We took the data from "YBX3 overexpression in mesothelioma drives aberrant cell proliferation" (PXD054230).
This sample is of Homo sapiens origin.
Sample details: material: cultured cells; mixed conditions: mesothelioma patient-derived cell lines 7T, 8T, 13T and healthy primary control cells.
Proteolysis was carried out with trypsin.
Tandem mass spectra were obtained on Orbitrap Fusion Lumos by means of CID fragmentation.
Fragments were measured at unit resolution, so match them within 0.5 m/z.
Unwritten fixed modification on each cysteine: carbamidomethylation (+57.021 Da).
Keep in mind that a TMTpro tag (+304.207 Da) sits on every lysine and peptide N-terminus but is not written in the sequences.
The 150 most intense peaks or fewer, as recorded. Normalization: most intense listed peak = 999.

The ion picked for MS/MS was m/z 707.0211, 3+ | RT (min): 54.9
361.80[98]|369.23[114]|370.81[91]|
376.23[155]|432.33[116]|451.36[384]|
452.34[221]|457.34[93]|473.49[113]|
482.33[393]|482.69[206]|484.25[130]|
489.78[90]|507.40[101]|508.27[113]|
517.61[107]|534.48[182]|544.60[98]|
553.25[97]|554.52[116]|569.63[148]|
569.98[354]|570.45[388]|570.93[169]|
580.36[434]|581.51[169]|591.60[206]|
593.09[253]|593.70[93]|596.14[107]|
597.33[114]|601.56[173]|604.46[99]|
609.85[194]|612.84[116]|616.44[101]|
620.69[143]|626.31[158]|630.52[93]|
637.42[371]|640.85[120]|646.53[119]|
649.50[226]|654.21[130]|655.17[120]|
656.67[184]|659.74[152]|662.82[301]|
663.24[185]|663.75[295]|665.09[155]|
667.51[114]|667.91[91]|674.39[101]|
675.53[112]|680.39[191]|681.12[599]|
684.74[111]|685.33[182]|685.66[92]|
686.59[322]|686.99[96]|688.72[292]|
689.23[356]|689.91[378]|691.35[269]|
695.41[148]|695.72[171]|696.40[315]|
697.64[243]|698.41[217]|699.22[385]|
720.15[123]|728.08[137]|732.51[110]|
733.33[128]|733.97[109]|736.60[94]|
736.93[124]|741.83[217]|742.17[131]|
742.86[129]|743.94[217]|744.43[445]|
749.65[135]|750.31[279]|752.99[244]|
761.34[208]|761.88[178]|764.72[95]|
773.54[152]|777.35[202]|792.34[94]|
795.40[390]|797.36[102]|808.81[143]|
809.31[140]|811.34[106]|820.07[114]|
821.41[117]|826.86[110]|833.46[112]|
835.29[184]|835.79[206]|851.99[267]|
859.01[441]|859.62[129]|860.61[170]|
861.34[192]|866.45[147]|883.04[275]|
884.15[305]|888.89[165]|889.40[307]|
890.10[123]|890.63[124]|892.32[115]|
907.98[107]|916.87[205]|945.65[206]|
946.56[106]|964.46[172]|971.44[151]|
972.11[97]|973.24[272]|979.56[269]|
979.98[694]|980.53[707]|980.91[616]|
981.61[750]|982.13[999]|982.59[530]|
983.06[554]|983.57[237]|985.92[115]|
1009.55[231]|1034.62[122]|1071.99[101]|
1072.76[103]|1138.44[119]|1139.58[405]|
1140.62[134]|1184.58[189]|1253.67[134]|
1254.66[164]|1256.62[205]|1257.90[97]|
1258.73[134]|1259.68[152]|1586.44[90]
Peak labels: 451.36 y1 +K, 580.36 y2 +E, 637.42 y3 +G, 795.40 y5 +GT, 981.61 y6 +W, 534.48 b6++, 569.98 b7++ +A, 662.82 b8++ +W, 691.35 b9++ +G, 741.83 b10++ +T, 581.51 y2 iso1
Putative peptide: SCVQCQAWGTGEK
Estimated probability: 90%
Modifications: only the fixed ones
Intensity explained: 12%
Neutral mass: 2118.041 Da